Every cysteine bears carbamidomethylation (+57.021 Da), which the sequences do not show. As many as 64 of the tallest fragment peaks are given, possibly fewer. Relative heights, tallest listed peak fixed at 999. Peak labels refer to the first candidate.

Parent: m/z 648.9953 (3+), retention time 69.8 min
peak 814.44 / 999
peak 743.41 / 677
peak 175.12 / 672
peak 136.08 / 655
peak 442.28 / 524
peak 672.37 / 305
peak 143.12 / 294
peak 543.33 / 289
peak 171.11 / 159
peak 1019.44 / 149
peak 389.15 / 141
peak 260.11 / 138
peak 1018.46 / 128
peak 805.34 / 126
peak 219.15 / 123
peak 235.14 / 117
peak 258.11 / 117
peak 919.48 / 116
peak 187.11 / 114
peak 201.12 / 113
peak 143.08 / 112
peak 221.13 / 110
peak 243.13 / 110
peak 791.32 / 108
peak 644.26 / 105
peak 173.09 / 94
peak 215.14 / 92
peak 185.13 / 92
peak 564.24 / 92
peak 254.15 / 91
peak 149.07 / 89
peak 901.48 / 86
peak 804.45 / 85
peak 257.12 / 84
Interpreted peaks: 175.12 -> y1 +R, 442.28 -> y4 +PGI, 543.33 -> y5 +T, 672.37 -> y6 +E, 743.41 -> y7 +A, 814.44 -> y8 +A, 260.11 -> b2 +MQ, 389.15 -> b3 +E, 805.34 -> b7, 143.08 -> AA internal, 143.12 -> GI-CO internal, 171.11 -> GI internal, 185.13 -> IA internal, 201.12 -> LS internal, 215.14 -> EL-CO internal, 243.13 -> EL internal, 258.11 -> QE internal
Leading candidate: MQELSTDVGGIAAETPGIR
Confidence: very strong, 99%
PTMs: none
Formula: C81H137N23O30S
Theoretical neutral mass: 1943.9622 Da
Bond coverage: 9 of 18
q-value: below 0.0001
Neutral mass: 1943.964 Da

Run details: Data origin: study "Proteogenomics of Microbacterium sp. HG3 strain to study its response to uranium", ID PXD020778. The sample is from Microbacterium sp. Recorded for this sample: strain: HG3. For digestion, trypsin was used. Recorded on Q Exactive HF.